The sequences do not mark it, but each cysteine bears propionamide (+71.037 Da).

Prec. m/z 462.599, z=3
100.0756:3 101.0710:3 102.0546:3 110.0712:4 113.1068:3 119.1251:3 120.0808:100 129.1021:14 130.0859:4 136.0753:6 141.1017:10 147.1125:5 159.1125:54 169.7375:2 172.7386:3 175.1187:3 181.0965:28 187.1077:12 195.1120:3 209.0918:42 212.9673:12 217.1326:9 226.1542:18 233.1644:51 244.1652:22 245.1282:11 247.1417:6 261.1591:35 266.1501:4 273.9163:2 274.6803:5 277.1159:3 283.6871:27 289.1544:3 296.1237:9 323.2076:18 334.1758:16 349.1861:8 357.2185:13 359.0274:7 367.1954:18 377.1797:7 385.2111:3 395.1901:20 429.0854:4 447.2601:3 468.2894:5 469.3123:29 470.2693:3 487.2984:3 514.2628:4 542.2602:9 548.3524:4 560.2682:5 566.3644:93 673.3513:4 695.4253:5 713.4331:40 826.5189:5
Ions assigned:
- 147.1125: y1 +K
- 244.1652: y2 +P
- 469.3123: y4 +PK
- 566.3644: y5 +P
- 283.6871: y5²⁺
- 713.4331: y6 +F
- 357.2185: y6²⁺
- 826.5189: y7 +I
- 487.2984: y8²⁺ +F
- 560.2682: b5
- 673.3513: b6 +I
- 129.1021: y1-H2O
- 130.0859: y1-NH3
- 226.1542: y2-H2O
- 209.0918: b2-H2O
- 296.1237: b3-H2O
- 395.1901: b4-H2O
- 542.2602: b5-H2O
- 102.0546: a1
- 159.1125: int SV-CO
- 187.1077: int SV
- 195.1120: int PP
- 217.1326: int FP-CO
- 233.1644: int FI-CO
- 245.1282: int FP
- 247.1417: int VF
- 261.1591: int FI
- 323.2076: int PPK
- 334.1758: int SVF
- 447.2601: int SVFI
- 120.0808: immonium F
Peptide: EPSVFIFPPKPK (prob. 99%)
PTMs: none; Formula: C69H104N14O16; Theoretical neutral mass: 1384.7755 Da; Cleavages seen: 7 of 11; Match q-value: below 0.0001

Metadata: Source species: Bos taurus. Recorded for this sample: strain: German Holstein; material: kidney cortex and medulla; medium: total mixed ration, 15% crude protein. The digest was prepared with trypsin. Data were collected on Q Exactive HF.